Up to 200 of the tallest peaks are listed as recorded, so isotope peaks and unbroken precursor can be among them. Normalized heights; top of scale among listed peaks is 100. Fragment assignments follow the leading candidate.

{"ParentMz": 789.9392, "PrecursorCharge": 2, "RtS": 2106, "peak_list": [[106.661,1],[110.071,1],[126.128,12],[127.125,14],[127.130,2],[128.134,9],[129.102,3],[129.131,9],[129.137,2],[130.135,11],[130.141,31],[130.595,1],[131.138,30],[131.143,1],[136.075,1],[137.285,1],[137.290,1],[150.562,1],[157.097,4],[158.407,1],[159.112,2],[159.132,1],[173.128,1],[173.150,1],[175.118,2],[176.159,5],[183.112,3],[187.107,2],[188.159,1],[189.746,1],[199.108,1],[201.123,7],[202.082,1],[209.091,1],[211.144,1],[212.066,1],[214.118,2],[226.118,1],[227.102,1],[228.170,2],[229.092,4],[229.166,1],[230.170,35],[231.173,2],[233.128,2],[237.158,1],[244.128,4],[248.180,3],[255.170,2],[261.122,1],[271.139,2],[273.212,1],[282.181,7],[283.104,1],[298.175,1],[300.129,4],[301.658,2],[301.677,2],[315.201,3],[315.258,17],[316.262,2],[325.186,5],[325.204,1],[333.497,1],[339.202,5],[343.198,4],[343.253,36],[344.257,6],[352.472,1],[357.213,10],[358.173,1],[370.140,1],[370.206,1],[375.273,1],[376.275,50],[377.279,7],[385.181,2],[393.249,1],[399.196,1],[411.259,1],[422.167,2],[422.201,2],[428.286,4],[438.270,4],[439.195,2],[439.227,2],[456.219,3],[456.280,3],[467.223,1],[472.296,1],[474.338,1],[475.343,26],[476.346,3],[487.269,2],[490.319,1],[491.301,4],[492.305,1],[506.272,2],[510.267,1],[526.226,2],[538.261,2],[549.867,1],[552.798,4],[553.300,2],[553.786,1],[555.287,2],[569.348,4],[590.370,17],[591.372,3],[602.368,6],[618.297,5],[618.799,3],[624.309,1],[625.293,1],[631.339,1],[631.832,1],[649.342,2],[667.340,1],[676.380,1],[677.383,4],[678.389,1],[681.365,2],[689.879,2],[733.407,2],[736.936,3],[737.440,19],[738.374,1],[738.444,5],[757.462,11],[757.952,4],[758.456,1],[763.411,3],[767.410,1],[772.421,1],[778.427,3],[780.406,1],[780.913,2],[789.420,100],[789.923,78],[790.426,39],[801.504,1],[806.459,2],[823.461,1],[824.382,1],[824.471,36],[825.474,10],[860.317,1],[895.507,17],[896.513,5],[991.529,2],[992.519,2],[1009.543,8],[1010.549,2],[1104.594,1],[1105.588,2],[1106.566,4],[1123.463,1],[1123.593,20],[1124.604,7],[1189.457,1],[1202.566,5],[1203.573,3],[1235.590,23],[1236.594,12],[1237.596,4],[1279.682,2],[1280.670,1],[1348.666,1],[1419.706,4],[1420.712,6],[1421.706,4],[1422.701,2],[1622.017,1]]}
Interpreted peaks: y1 376.275; y2 475.343; y3 590.370; y4 737.440; y5 824.471; y6 895.507; y7 1009.543; y8 1123.593; y10 1279.682; y11(2+) 689.879; b2 201.123; b4 357.213; b5 456.280; y5-H2O 806.459; y7-NH3 992.519; y8-H2O 1105.588; y8-NH3 1106.566; y8-NH3(2+) 553.786; y10-H2O(2+) 631.339; y10-NH3(2+) 631.832; y11-NH3(2+) 681.365; b2-H2O 183.112; b3-H2O 282.181; b4-H2O 339.202; b5-H2O 438.270; b7-NH3 667.340; b8-NH3 738.374; a2 173.128; a5 428.286; internal VG-CO 129.102; internal VG 157.097; internal SV-CO 159.112; internal SV 187.107; internal VN 214.118; internal SVG-H2O 226.118; internal NN 229.092; internal SVG 244.128; internal GVN 271.139; internal NNA 300.129; internal SVGV 343.198; internal VGVN 370.206; internal GVNN 385.181; internal VNNA 399.196; tag ion 230.170; tag reporter 126.128; tag reporter 127.125; tag reporter 127.130; tag reporter 128.134; tag reporter 129.131; tag reporter 129.137; tag reporter 130.135; tag reporter 130.141; tag reporter 131.138; tag reporter 131.143; tag ion isotope 231.173; y1 isotope 377.279; y2 isotope 476.346; y3 isotope 591.372; y4 isotope 738.444; y5 isotope 825.474; y6 isotope 896.513; y7 isotope 1010.549; y8 isotope 1124.604
Ranking:
* LSVGVNNASFDVK(tmt), 0.99
Modifications: a TMT 6/10/11-plex tag on K13
Mass error: +1.4 ppm
Protein match: Glycine betaine/L-proline ABC transporter ATP-binding protein (DQK91_00750, A0A6P1ZPP9)
Protein positions: 39-51
Protein's organism: Oceanidesulfovibrio marinus
Order taken from the database: L1-S2

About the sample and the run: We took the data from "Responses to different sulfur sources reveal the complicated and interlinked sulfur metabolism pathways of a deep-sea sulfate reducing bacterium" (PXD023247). Species of origin: Oceanidesulfovibrio marinus. Sample details: run type: fraction series; strain: CS1; material: cells. The enzyme used for digestion was trypsin. Spectra were acquired by HCD fragmentation; the instrument was Q Exactive Plus.